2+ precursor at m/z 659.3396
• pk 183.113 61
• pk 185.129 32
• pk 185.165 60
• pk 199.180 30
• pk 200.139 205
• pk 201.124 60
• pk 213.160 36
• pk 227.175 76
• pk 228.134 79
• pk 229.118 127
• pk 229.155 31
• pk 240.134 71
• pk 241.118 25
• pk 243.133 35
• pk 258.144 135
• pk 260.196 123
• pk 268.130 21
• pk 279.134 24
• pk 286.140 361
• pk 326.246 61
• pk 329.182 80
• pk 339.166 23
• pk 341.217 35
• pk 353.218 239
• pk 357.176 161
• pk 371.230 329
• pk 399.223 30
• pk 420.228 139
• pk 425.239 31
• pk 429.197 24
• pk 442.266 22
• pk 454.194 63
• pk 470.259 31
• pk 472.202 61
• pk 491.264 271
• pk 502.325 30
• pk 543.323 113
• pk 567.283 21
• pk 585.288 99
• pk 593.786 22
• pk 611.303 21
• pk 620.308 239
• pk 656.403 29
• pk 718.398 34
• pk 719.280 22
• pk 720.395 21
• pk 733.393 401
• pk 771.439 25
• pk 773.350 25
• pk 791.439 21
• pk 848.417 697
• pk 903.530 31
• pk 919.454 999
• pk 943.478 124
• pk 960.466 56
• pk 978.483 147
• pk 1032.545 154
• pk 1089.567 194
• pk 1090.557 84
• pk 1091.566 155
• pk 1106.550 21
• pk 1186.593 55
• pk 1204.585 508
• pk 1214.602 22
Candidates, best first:
1) LN(deam)GLADLEAC(cam)IK 0.99
PTMs: deamidation on N2 and carbamidomethylation on C10
Chemical formula: C56H96N14O20S
Share of listed intensity explained: 69%
Backbone bonds with an ion: 10 of 11
From protein: Prolyl endopeptidase-like (PREPL, Q4J6C6)
Position in protein: 529-540
Measured neutral mass: 1316.665 Da
Order taken from the database: I11-K12
Fragment assignments:
260.196	y2
420.228	y3
491.264	y4
620.308	y5
733.393	y6
848.417	y7
919.454	y8
1032.545	y9
1089.567	y10
1204.585	y11
229.118	b2
286.140	b3
399.223	b4
470.259	b5
585.288	b6
593.786	y11-H2O^2
268.130	b3-H2O
567.283	b6-H2O
201.124	a2
258.144	a3
371.230	a4
442.266	a5
185.129	LA internal
243.133	LE internal
357.176	N(deam)GLA internal
429.197	ADLE internal

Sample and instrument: Source organism: Homo sapiens. Sample conditions: run type: fraction series; material: cell lysate tryptic digest; method: 2D SCX-RP UHPLC-MS/MS, long gradients; fraction: SCX 10 mM salt step. The enzyme used for digestion was trypsin. Precursors were fragmented using HCD.